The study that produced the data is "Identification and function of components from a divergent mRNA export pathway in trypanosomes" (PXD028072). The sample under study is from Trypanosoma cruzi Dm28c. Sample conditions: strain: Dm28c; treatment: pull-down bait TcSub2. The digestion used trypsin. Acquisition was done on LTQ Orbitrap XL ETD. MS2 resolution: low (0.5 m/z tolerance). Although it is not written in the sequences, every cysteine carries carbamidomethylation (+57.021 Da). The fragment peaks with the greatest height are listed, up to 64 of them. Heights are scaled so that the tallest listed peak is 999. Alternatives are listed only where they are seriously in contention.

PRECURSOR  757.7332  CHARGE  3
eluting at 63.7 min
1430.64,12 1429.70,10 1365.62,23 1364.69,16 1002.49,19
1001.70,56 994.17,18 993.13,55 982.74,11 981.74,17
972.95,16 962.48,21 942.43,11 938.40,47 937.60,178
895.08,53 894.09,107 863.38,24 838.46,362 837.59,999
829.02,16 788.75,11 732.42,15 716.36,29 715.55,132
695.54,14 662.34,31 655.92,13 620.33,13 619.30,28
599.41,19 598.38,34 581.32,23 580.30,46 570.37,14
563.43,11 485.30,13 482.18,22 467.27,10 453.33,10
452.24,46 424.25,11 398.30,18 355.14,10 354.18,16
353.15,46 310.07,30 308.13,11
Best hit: LGVQSIPFPEQLVMIHGDYK - near certain, 99%
Molecular formula: C105H163N25O29S | Calculated monoisotopic mass: 2270.1769 Da | Matched intensity: 62% | From protein: Aminoglycoside phosphotransferase domain-containing protein (TCDM_08893, V5BFW1) | Residues: 655-674 | Precursor neutral mass: 2270.178 Da | Order taken from the database: L1-V3, P7-F8, P9-L12, M14-I15, G17-K20
Peaks accounted for: 482.18 y4, 485.30 b5, 580.30 b6-H2O, 598.38 b6, 619.30 y5, 620.33 y5 M+1, 715.55 y12(2+), 837.59 y14(2+), 863.38 y7, 894.09 y15(2+), 937.60 y16(2+), 962.48 y8, 1001.70 y17(2+), 1429.70 y12, 1430.64 y12 M+1